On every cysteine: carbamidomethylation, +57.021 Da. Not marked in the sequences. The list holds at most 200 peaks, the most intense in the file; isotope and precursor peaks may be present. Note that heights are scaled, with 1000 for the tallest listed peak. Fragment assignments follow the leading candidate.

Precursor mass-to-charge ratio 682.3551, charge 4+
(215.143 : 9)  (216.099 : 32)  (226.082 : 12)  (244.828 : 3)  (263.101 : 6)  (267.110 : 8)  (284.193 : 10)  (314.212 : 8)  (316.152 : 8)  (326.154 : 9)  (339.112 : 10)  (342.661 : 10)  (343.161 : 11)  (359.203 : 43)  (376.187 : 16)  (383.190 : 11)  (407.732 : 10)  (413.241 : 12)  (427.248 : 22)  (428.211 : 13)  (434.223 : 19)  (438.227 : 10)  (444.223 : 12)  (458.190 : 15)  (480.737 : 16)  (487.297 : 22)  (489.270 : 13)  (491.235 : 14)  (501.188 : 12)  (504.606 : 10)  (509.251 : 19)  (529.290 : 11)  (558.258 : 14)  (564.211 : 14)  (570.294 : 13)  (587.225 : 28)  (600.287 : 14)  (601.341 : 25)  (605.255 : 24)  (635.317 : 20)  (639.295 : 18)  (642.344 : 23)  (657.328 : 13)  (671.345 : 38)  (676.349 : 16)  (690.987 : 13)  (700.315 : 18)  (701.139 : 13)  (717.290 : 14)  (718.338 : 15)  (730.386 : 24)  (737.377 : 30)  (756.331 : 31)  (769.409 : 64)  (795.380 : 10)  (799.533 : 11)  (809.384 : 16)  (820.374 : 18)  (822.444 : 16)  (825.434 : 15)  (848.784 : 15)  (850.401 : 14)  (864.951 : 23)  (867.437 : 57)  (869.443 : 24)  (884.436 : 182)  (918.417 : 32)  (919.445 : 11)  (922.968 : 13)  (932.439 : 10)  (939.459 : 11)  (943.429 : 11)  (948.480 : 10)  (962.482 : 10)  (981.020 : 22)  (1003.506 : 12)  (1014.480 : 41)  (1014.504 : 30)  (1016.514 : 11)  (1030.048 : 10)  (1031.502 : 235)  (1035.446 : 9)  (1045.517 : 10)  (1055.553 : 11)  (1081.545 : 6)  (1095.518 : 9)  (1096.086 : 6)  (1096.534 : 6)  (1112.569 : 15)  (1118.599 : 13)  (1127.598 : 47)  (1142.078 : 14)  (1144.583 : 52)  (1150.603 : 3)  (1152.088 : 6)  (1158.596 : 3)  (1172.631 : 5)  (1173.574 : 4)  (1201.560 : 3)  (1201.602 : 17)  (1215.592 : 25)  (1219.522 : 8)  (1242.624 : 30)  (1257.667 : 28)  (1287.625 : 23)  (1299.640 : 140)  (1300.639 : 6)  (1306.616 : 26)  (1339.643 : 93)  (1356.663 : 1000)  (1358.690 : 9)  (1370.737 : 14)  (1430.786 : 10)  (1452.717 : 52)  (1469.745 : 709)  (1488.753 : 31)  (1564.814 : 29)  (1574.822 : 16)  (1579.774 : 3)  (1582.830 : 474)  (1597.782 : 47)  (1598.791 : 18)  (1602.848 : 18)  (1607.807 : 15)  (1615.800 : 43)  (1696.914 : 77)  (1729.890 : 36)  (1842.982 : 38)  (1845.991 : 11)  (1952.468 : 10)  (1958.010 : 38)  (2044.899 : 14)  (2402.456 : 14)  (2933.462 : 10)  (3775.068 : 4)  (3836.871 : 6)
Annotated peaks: [(359.203, "y(3)"), (487.297, "y(4)"), (601.341, "y(5)"), (730.386, "y(6)"), (867.437, "y(7)"), (434.223, "y(7)(2+)"), (1014.504, "y(8)"), (1127.598, "y(9)"), (1242.624, "y(10)"), (1299.640, "y(11)"), (1356.663, "y(12)"), (1469.745, "y(13)"), (1582.830, "y(14)"), (1842.982, "y(16)"), (1958.010, "y(17)"), (1150.603, "y(20)(2+)"), (427.248, "b(4)"), (769.409, "b(7)"), (884.436, "b(8)"), (1031.502, "b(9)"), (1144.583, "b(10)"), (1257.667, "b(11)"), (1370.737, "b(12)"), (850.401, "y(7)-NH3"), (1339.643, "y(12)-NH3"), (1452.717, "y(13)-NH3"), (1564.814, "y(14)-H2O"), (1142.078, "y(20)-NH3(2+)"), (1014.480, "b(9)-NH3"), (1003.506, "a(9)"), (263.101, "internal DF"), (267.110, "internal HE"), (343.161, "internal NEV"), (376.187, "internal DFI"), (428.211, "internal ALEN"), (458.190, "internal NEVD"), (489.270, "internal DFIL"), (1300.639, "y(11) iso1")]
Sequence: LALENEVDFILLGGDLFHENKPSR 0.90
Elemental formula: C123H192N32O38
Calculated monoisotopic mass: 2725.4075 Da
Precursor error: -5.9 ppm
Explained intensity: 71%
Source protein: Double-strand break repair protein MRE11 (Mre11, Q61216)
Residues: 46-69
Protein's organism: Mus musculus
Measured neutral mass: 2725.391 Da
Residues the ladder does not order: L1-E4, N5-V7, P22-R24

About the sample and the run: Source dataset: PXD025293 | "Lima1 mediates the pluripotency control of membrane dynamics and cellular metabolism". The biological source of the sample is Mus musculus. Experimental condition: treatment: proximity-dependent biotinylation of Lima1 interactors; extract: anti-biotin antibody enrichment of biotinylated peptides. Protein cleavage by trypsin. Run on timsTOF Pro. Multiply charged fragments may be listed at their singly charged m/z, since the data were charge-deconvoluted.